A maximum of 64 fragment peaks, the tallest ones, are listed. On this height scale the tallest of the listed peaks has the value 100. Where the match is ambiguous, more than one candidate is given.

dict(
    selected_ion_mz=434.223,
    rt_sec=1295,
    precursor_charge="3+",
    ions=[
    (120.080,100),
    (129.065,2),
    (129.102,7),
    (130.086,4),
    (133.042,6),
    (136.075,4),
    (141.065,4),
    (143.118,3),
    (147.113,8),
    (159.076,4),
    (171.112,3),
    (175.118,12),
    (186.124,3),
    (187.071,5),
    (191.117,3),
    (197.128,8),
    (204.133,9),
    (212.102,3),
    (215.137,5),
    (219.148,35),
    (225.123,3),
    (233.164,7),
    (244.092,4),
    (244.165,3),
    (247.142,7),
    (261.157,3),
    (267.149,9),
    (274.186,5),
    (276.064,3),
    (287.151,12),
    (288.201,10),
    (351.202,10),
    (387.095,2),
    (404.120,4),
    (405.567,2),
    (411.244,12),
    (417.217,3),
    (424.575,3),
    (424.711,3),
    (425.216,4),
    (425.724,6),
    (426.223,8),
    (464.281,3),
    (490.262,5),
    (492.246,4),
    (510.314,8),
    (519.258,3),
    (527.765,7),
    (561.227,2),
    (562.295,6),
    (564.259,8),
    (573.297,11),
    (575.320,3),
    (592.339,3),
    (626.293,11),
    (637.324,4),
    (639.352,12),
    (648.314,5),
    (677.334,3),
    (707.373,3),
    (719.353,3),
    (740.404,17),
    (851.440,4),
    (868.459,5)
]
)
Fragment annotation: y1 +R at 175.118 | y2 +V at 274.186 | y3 +H at 411.244 | y4 +V at 510.314 | y5 +E at 639.352 | y6 +T at 740.404 | y7 +Q at 868.459 | y8(2+) +D at 492.246 | y9(2+) +A at 527.765 | b2 +FV at 247.142 | y7-17 at 851.440 | y7-18(2+) at 425.724 | y7-17(2+) at 426.223 | y9-17(2+) at 519.258 | a2 at 219.148 | internal-VA-28 at 143.118 | internal-AD-28 at 159.076 | internal-VA at 171.112 | internal-AD at 187.071 | internal-DQ at 244.092 | imm. F at 120.080
Top candidate: FVADQTEVHVR (very likely)
Modifications: none
Elemental formula: C57H89N17O18
Theoretical neutral mass: 1299.6571 Da
Cleavages seen: 9 of 10
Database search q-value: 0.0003
Protein: Probable dolichyl-diphosphooligosaccharide--protein glycosyltransferase subunit 3 (ZK686.3, P34669)
Residues: 158-168
Taxon: Caenorhabditis elegans
Measured neutral mass: 1299.647 Da
Order not shown by the fragments: F1-V2

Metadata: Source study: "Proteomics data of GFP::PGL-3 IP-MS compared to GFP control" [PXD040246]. The analysed material came from Caenorhabditis elegans. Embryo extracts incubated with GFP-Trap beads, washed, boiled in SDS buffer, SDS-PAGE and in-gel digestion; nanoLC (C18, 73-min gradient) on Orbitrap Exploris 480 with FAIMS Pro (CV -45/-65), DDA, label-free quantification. The sample: material: embryos; treatment: heat stress (26 °C); extract: GFP-Trap immunoprecipitation. Protease for the digest: trypsin. Setup: Orbitrap Exploris 480, HCD.